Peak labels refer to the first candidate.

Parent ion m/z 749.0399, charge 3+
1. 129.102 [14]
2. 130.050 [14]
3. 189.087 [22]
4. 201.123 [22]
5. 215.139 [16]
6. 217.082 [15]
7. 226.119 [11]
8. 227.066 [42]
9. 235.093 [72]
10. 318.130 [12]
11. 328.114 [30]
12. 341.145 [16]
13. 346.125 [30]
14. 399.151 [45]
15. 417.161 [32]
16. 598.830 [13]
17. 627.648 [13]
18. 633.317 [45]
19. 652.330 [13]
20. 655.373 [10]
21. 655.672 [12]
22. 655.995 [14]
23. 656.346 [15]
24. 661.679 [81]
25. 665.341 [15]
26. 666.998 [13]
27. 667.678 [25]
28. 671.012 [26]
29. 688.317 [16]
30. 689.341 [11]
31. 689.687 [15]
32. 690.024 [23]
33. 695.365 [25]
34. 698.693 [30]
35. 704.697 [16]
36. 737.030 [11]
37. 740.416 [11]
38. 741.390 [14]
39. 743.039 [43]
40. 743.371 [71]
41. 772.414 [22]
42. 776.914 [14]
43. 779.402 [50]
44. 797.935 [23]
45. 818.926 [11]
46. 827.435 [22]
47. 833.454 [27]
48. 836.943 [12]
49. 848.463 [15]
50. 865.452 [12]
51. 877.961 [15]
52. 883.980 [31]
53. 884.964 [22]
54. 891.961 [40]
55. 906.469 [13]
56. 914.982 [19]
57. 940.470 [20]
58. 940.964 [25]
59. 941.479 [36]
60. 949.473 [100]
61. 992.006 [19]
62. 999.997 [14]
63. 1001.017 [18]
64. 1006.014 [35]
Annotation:
m/z 235.093: y2 +TD
m/z 688.317: y6
m/z 772.414: y13(2+)
m/z 865.452: y15(2+) +AD
m/z 914.982: y16(2+) +V
m/z 1001.017: y18(2+) +TA
m/z 130.050: b1 +[Acetyl]-S
m/z 346.125: b3 +DT
m/z 417.161: b4 +A
m/z 779.402: b14(2+)
m/z 891.961: b16(2+) +PQ
m/z 949.473: b17(2+) +D
m/z 1006.014: b18(2+) +L
m/z 906.469: y16-NH3(2+)
m/z 227.066: b2-H2O
m/z 328.114: b3-H2O
m/z 399.151: b4-H2O
m/z 818.926: b15-H2O(2+)
m/z 940.470: b17-H2O(2+)
m/z 940.964: b17-NH3(2+)
m/z 217.082: a2
m/z 318.130: a3
m/z 743.039: p-H2O(3+)
m/z 743.371: p-NH3(3+)
m/z 215.139: internal-LT
m/z 226.119: internal-PQ
m/z 341.145: internal-PQD
Sequences that fit:
* [Acetyl]-SDTAVADTRRLNSKPQDLTD: near certain, 99%
Modified residues: acetylation on the N-terminus
Calculated mass: 2244.0982 Da
Mass error: -0.2 ppm
Backbone bonds with an ion: 10 of 19
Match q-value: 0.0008
Source protein: Sorting nexin-12 (SNX12, Q9UMY4)
Protein positions: 2-21
Measured neutral mass: 2244.098 Da
Order taken from the database: A6-D7, T8-K14, P15-Q16, T19-D20

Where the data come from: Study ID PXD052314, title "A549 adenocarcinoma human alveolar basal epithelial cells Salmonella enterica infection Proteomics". The study covers Escherichia coli and Homo sapiens. Experimental condition: strain: A549; material: cells. Take into account that no protease digestion was applied to these peptides. The instrument was Orbitrap Exploris 480, and the fragmentation method was HCD.